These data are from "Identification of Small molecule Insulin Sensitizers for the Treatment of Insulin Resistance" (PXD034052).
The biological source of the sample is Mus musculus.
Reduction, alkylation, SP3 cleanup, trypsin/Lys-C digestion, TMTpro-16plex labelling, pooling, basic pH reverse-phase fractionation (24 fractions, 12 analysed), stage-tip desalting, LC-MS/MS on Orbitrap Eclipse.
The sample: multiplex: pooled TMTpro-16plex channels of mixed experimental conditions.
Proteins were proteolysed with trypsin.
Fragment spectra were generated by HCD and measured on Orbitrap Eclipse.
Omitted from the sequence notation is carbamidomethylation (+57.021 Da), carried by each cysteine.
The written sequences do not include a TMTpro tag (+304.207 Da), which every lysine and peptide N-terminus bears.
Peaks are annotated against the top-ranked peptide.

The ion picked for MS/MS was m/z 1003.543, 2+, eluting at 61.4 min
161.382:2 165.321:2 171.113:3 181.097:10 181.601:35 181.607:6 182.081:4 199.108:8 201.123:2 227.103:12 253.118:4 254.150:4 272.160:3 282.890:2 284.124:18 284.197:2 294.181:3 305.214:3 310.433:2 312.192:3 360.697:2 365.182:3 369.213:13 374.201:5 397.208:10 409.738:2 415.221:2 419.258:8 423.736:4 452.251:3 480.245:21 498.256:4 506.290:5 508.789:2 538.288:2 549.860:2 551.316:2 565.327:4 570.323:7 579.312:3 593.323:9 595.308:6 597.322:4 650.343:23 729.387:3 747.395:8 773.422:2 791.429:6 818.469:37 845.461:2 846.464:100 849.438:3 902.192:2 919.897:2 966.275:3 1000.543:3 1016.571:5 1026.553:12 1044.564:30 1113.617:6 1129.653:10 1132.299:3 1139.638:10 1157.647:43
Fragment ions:
182.081  y1
253.118  y2
849.438  y8
419.258  b1
506.290  b2
593.323  b3
650.343  b4
747.395  b5
846.464  b6
1044.564  b8
1157.647  b9
729.387  b5-H2O
1026.553  b8-H2O
1139.638  b9-H2O
565.327  a3
818.469  a6
1016.571  a8
1129.653  a9
171.113  internal GI
181.097  internal PT-H2O
199.108  internal PT
201.123  internal TV
227.103  internal PE
254.150  internal GPV
272.160  internal GIT
284.124  internal PEG
294.181  internal PVP
312.192  internal PTL
397.208  internal LPEG
498.256  internal PEGIT
538.288  internal PTLPE
595.308  internal PTLPEG
597.322  internal PEGITV
305.214  intact tag
Peptide matches:
1) NSSGPVPTLPEGITVAY (confidence 0.99)
Modifications: only the fixed ones | Elemental formula: C84[13C]7H145N19[15N]2O29 | Monoisotopic mass: 2005.0693 Da | Matched intensity: 73% | Bond coverage: 10 of 16 | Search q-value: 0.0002 | Source protein: Ubiquitin-like modifier-activating enzyme 5 (Uba5, Q8VE47) | Residues: 355-371 | Species: Mus musculus